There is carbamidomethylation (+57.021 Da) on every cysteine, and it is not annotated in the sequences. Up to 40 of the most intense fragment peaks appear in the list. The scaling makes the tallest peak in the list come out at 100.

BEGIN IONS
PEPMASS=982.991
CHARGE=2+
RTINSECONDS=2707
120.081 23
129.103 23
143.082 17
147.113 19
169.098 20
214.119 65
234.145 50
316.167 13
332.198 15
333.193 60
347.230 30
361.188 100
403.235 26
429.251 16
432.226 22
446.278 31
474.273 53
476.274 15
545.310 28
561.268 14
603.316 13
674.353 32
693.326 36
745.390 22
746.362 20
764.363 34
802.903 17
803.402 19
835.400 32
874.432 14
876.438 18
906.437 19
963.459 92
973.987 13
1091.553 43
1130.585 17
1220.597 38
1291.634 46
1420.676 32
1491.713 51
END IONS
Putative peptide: AAAFIAEAEKGAAAGCELSK
Confidence in the match: firm, 99%
Competing matches: none found
Modifications: only the fixed ones | Elemental formula: C84H137N23O29S | Theoretical neutral mass: 1963.9673 Da | Bond coverage: 17 of 19
Peak labels: 120.081: Imm-F, 129.103: y1-H2O, 143.082: b2, 147.113: y1, 214.119: b3, 234.145: y2, 332.198: int AFI, 333.193: a4, 347.230: y3, 361.188: b4, 403.235: int AAFI, 446.278: a5, 474.273: b5, 476.274: y4, 545.310: b6, 674.353: b7, 693.326: y6, 745.390: b8, 746.362: y15²⁺, 764.363: y7, 802.903: y16²⁺, 803.402: y16²⁺ M+1, 835.400: y8, 874.432: b9, 876.438: y17²⁺, 906.437: y9, 963.459: y10, 973.987: prec-H2O²⁺, 1091.553: y11, 1130.585: b12, 1220.597: y12, 1291.634: y13, 1420.676: y14, 1491.713: y15

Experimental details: Sample details: organism: mouse cecal microbiota; treatment: 100% U-13C glucose labelling; medium: deoxygenated M9 medium with 0.3 g/L sodium thioglycolate; setting: anaerobic incubation. Peptides were produced with trypsin as the protease. Acquisition: HCD on Orbitrap Fusion Lumos.